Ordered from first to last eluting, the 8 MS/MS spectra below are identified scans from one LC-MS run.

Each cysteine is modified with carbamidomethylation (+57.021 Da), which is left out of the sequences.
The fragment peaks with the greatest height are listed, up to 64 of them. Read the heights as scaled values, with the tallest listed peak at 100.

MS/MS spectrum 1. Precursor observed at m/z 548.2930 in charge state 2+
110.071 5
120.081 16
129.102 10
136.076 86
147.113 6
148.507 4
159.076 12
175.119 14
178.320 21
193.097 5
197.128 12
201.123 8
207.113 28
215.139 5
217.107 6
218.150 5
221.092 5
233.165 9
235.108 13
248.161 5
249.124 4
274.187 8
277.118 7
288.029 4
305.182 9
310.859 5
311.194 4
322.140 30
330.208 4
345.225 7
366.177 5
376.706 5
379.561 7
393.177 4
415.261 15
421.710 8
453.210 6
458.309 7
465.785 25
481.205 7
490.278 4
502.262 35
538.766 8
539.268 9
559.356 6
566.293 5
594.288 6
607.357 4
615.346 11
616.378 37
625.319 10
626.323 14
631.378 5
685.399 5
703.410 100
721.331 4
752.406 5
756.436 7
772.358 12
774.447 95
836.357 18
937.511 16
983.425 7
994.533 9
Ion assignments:
- imm(Y), 136.076
- b_2, 159.076
- y_1, 175.119
- int(GY-CO), 193.097
- int(TL-H2O), 197.128
- int(YA-CO), 207.113
- int(TL), 215.139
- int(GY), 221.092
- int(YA), 235.108
- y_2, 274.187
- b_3, 322.140
- y_3, 345.225
- b_4, 393.177
- y_4, 458.309
- y_5, 559.356
- y_6, 616.378
- y_7-H2O, 685.399
- y_7, 703.410
- y_8-H2O, 756.436
- y_8, 774.447
- y_9, 937.511
- y_10, 994.533
Candidate sequences: {"TGYASGTLAVR": 0.99}
Another precursor seems to contribute: DLDHLPTER (2+, m/z 548.28): b_4 481.205, y_4 502.262, b_5 594.288, y_5 615.346, y_6 752.406

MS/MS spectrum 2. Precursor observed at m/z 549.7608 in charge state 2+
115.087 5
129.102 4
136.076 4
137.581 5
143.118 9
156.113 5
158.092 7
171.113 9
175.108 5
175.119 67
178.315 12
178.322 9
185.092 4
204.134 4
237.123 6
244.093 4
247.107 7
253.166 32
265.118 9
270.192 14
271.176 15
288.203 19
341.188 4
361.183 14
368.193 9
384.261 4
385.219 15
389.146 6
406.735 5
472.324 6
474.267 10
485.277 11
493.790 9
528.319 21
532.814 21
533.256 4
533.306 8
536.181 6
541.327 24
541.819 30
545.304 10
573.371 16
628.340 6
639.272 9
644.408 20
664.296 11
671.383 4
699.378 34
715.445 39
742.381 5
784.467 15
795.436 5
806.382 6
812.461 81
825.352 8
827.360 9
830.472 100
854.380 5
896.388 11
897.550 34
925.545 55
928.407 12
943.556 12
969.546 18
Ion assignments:
- y_1-H2O, 129.102
- imm(Y), 136.076
- a_2, 143.118
- b_2, 171.113
- y_2, 204.134
- y_5, 533.256
- y_6, 664.296
- y_7, 827.360
- y_8, 928.407
Candidate sequences: {"VATYMDVDGK": 0.90}
Another precursor seems to contribute: LRDAATALLR (2+, m/z 550.33): y_1 175.119, b_2 270.192, y_2 288.203, b_3 385.219, y_4 472.324, y_5 573.371, b_6 628.340, y_6 644.408, b_7 699.378, y_7 715.445, b_8 812.461, y_8 830.472, b_9 925.545

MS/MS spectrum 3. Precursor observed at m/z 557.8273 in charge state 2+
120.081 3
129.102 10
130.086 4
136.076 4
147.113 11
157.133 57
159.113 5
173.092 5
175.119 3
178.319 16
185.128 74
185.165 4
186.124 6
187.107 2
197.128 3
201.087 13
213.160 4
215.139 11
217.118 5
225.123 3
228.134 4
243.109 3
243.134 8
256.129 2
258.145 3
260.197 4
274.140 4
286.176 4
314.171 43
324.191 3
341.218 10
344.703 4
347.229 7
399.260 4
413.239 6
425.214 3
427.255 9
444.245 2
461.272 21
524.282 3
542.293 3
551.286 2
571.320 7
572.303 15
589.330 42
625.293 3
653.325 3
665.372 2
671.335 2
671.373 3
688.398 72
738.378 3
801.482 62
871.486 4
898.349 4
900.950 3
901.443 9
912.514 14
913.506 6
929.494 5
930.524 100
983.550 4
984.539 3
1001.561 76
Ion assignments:
- y_1-H2O, 129.102
- y_1-NH3, 130.086
- y_1, 147.113
- a_2, 157.133
- int(AE-CO), 173.092
- b_2, 185.128
- int(LV-CO), 185.165
- int(AE), 201.087
- int(LV), 213.160
- int(EL-CO), 215.139
- int(EL-H2O), 225.123
- int(VQ), 228.134
- int(QN), 243.109
- int(EL), 243.134
- y_2, 260.197
- a_3, 286.176
- b_3, 314.171
- int(LVQ), 341.218
- y_6++, 344.703
- y_3, 347.229
- a_4, 399.260
- int(AELV), 413.239
- b_4, 427.255
- y_4-NH3, 444.245
- y_4, 461.272
- y_5-H2O, 571.320
- y_5-NH3, 572.303
- y_5, 589.330
- y_6-NH3, 671.373
- y_6, 688.398
- y_7, 801.482
- y_8-H2O, 912.514
- y_8-NH3, 913.506
- y_8, 930.524
- y_9-H2O, 983.550
- y_9-NH3, 984.539
- y_9, 1001.561
Candidate sequences: {"IAELVQNSIK": 0.99}

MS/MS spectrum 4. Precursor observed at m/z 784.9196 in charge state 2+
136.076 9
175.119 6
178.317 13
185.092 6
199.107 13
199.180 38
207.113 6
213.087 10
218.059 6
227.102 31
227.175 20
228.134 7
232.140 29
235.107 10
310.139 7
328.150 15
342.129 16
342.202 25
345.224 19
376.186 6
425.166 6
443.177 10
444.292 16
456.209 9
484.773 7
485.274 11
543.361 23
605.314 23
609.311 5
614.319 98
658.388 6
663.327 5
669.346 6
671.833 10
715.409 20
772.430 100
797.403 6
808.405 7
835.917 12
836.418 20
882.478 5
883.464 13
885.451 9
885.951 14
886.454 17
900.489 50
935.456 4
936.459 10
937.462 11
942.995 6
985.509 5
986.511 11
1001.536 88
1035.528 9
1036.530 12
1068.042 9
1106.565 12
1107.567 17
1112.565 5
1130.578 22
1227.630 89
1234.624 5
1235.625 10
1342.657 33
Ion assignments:
- y_1, 175.119
- int(DP-CO), 185.092
- int(PE-CO), 199.107
- a_2, 199.180
- int(DP), 213.087
- int(PE), 227.102
- b_2, 227.175
- y_2, 232.140
- int(PET-H2O), 310.139
- int(PET), 328.150
- int(DPE), 342.129
- b_3, 342.202
- y_3, 345.224
- int(DPET), 443.177
- y_4, 444.292
- int(PETQ), 456.209
- y_5, 543.361
- y_12-H2O++, 605.314
- y_12++, 614.319
- y_6, 658.388
- b_6, 669.346
- y_13++, 671.833
- y_7, 715.409
- y_8, 772.430
- b_7, 797.403
- b_8-H2O, 836.418
- y_9-H2O, 882.478
- y_9-NH3, 883.464
- y_9, 900.489
- y_10, 1001.536
- y_11-H2O, 1112.565
- y_11, 1130.578
- y_12, 1227.630
- y_13, 1342.657
Candidate sequences: {"LLDPETQGGDVVIGR": 0.99}

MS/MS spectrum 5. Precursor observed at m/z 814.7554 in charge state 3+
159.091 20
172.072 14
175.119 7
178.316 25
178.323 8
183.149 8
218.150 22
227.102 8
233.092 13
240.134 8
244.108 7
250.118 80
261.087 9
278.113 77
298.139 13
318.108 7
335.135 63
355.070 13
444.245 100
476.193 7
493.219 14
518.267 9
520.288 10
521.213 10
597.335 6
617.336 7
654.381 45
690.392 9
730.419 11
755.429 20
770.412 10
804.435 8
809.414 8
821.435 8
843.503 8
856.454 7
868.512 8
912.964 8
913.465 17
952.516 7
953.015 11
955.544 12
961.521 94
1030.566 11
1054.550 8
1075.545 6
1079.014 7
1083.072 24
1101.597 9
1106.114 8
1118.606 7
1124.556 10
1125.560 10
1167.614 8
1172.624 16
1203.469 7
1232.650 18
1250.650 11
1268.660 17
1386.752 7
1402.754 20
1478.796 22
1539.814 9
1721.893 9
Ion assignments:
- imm(W), 159.091
- y_2, 218.150
- int(PE), 227.102
- int(GW), 244.108
- a_2, 250.118
- b_2-NH3, 261.087
- b_2, 278.113
- int(PEA), 298.139
- b_3-NH3, 318.108
- b_3, 335.135
- y_4, 444.245
- a_4, 493.219
- int(PLATH), 520.288
- b_4, 521.213
- y_6, 654.381
- y_7, 755.429
- y_14++, 770.412
- y_16++, 856.454
- y_8, 868.512
- y_18-H2O++, 952.516
- y_18-NH3++, 953.015
- y_9, 955.544
- y_18++, 961.521
- y_20++, 1083.072
- y_10, 1118.606
- y_11, 1232.650
- y_13, 1402.754
- y_14, 1539.814
Candidate sequences: {"NYGWPLATHGINYSLTPIPEAK": 0.99}

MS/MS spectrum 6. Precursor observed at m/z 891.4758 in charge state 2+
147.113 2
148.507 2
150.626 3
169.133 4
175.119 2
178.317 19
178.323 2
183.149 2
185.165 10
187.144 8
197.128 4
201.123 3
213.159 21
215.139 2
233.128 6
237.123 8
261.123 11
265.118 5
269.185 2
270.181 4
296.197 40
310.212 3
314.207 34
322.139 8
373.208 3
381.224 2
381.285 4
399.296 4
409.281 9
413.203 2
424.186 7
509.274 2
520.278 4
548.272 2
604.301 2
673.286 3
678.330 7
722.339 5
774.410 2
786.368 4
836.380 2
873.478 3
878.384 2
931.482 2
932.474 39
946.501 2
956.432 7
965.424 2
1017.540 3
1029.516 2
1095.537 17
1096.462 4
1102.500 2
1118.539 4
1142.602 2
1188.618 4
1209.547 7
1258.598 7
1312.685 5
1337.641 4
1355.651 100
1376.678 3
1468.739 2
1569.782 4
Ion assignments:
- y_1, 147.113
- a_2, 185.165
- int(TI-CO), 187.144
- int(TI-H2O), 197.128
- int(VT), 201.123
- b_2, 213.159
- int(TI), 215.139
- int(PY-CO), 233.128
- int(PY), 261.123
- b_3-H2O, 296.197
- b_3, 314.207
- b_4-H2O, 409.281
- int(PLSD), 413.203
- int(PYY), 424.186
- y_4, 520.278
- y_9++, 548.272
- int(PLSDEM), 673.286
- y_11++, 678.330
- y_6, 722.339
- y_8, 932.474
- y_9, 1095.537
- y_10, 1258.598
- y_11-H2O, 1337.641
- y_11, 1355.651
- y_12, 1468.739
- y_13, 1569.782
Candidate sequences: {"LVTIPYYPLSDEMLK": 0.99}

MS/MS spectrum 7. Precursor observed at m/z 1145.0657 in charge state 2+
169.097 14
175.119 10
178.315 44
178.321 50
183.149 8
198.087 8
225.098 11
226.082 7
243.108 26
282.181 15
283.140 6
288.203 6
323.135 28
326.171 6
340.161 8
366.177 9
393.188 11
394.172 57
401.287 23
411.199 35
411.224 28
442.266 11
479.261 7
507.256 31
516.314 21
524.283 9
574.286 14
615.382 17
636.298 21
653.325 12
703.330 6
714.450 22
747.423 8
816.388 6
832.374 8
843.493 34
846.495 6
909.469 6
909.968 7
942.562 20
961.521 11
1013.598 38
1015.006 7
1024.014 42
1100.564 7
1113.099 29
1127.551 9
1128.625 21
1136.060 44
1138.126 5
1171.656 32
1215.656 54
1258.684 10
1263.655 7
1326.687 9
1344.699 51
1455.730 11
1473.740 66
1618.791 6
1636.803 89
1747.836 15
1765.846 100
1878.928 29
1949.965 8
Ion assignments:
- int(PA), 169.097
- y_1, 175.119
- b_2-H2O, 225.098
- b_2-NH3, 226.082
- b_2, 243.108
- int(PAI), 282.181
- int(NPA), 283.140
- y_2, 288.203
- b_3-NH3, 323.135
- b_3, 340.161
- b_4-H2O, 393.188
- b_4-NH3, 394.172
- y_3, 401.287
- b_4, 411.199
- int(PAIE), 411.224
- b_5-NH3, 507.256
- y_4, 516.314
- b_5, 524.283
- int(PAIEY), 574.286
- y_5, 615.382
- b_6-NH3, 636.298
- b_6, 653.325
- int(PAIEYE), 703.330
- y_6, 714.450
- b_7, 816.388
- y_7, 843.493
- y_8, 942.562
- y_9, 1013.598
- y_18-H2O++, 1015.006
- y_18++, 1024.014
- y_10, 1128.625
- prec-H2O++, 1136.060
- y_11, 1215.656
- y_12-H2O, 1326.687
- y_12, 1344.699
- y_13-H2O, 1455.730
- y_13, 1473.740
- y_14-H2O, 1618.791
- y_14, 1636.803
- y_15-H2O, 1747.836
- y_15, 1765.846
- y_16, 1878.928
- y_17, 1949.965
Candidate sequences: {"QNPAIEYEESDAVEVVDLLR": 0.99}

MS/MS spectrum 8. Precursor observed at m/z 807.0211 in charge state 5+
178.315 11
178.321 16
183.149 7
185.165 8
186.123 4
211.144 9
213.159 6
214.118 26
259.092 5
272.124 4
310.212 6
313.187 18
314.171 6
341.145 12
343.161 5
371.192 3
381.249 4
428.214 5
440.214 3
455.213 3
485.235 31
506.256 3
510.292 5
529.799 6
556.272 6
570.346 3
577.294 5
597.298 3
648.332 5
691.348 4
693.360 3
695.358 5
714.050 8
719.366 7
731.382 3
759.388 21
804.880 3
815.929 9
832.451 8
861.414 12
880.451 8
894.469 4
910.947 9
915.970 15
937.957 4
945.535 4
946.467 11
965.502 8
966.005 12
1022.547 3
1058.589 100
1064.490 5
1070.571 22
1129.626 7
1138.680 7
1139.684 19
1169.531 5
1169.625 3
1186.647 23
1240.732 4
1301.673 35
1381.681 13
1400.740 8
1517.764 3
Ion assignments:
- a_2, 185.165
- y_2-H2O, 186.123
- b_2, 213.159
- int(AAA), 214.118
- int(PLV), 310.212
- int(AEL), 314.171
- int(PEN), 341.145
- int(ENV), 343.161
- int(AELG), 371.192
- int(VAPL), 381.249
- int(PENV), 440.214
- y_5, 506.256
- int(PLVAE), 510.292
- y_6, 577.294
- y_7, 648.332
- b_13++, 691.348
- y_14++, 695.358
- y_22+++, 714.050
- y_8, 719.366
- y_16++, 759.388
- y_17++, 815.929
- y_9, 832.451
- b_16++, 861.414
- y_18++, 880.451
- b_17++, 910.947
- y_19++, 915.970
- b_18-NH3++, 937.957
- y_10, 945.535
- b_18++, 946.467
- y_20++, 965.502
- y_20++ iso1, 966.005
- y_22++, 1070.571
- y_12, 1169.625
- b_13, 1381.681
- y_16, 1517.764
Candidate sequences: {"VLNADNAAYAHQLPENVAPLVAELGAGYSHILAAATSNGK": 0.90}

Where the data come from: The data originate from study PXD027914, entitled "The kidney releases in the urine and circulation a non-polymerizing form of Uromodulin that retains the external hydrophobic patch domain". Conditions of this sample: organism: Homo sapiens; method: Orbitrap Fusion Lumos, trypsin digest, EThcD. Proteins were cut into peptides with trypsin. Fragmentation by HCD.